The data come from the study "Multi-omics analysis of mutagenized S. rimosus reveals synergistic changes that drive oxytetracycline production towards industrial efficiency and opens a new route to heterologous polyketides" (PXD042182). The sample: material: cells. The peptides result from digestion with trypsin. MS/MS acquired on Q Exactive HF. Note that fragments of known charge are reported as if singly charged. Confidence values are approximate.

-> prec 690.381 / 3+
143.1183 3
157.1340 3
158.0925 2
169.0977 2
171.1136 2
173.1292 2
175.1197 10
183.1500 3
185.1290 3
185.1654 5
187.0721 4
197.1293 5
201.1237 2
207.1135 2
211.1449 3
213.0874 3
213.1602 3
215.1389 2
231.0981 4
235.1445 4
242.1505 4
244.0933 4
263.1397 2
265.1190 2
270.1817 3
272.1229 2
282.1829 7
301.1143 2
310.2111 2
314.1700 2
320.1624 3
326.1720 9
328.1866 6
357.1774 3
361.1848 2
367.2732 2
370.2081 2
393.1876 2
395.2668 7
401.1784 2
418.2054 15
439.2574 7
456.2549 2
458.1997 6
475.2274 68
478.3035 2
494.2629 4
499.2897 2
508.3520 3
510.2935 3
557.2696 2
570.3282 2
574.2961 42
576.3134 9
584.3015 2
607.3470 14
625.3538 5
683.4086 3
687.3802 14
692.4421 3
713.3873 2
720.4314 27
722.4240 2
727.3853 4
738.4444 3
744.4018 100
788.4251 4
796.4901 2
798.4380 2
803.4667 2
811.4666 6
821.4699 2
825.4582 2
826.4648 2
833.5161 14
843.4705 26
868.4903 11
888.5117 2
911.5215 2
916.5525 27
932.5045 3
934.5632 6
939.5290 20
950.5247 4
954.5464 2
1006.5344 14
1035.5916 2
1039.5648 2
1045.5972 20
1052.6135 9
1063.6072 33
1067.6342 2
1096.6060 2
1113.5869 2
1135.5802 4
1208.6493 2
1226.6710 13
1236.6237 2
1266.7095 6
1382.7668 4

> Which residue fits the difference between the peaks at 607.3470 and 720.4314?
That is a gap of 113.0844, so it matches leucine or isoleucine (L/I) (residue mass 113.0841).

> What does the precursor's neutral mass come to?
2068.121 Da, where the mass equals 3 times (m/z − 1.00728).

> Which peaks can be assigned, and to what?
175.12 y1 +R
361.18 y3 +GE
418.21 y4 +G
475.23 y5 +G
574.30 y6 +V
687.38 y7 +L
744.40 y8 +G
843.47 y9 +V
1006.53 y10 +Y
1135.58 y11 +E
1236.62 y12 +T
211.14 b2 +LP
439.26 b4 +LD
607.35 b6 +PA
720.43 b7 +L
833.52 b8 +L
934.56 b9 +T
1063.61 b10 +E
1226.67 b11 +Y
1382.77 b13 +VG
158.09 y1-NH3
401.18 y4-NH3
458.20 y5-NH3
557.27 y6-NH3
825.46 y9-H2O
916.55 b9-H2O
1045.60 b10-H2O
1208.65 b11-H2O
183.15 a2
143.12 int GL-CO
157.13 int AL-CO
169.10 int PA
171.11 int GL
185.13 int AL
185.17 int LV-CO
187.07 int GE
197.13 int LT-H2O
213.09 int DP
213.16 int LV
215.14 int LT
231.10 int TE
235.14 int YV-CO
244.09 int GGE
263.14 int YV
270.18 int VGL
282.18 int PAL
301.11 int GGGE
320.16 int YVG
326.17 int PLD
395.27 int PALL
494.26 int PLDPA
625.35 int PALLTE

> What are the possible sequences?
LPLDPALLTEYVGLVGGGER - 0.98

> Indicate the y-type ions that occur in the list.
y1, y3, y4, y5, y6, y7, y8, y9, y10, y11 and y12.